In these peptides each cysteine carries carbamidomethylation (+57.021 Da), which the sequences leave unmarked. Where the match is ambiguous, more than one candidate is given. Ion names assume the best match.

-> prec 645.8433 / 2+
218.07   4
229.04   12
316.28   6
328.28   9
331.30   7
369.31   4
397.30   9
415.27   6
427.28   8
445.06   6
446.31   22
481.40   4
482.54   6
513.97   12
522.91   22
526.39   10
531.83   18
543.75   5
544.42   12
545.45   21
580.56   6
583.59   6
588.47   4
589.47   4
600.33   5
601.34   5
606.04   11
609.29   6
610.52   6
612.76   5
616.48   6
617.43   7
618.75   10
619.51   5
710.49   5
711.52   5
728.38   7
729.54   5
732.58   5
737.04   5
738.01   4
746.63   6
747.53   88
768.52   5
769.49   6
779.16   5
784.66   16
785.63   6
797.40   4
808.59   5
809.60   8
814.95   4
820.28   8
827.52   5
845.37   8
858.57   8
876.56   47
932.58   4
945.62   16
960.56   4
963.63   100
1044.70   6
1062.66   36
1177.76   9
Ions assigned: none
Best candidate: no peptide assigned
Observed mass: 1289.672 Da

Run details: Peptides were produced with trypsin as the protease. Fragments were measured at unit resolution, so match them within 0.5 m/z.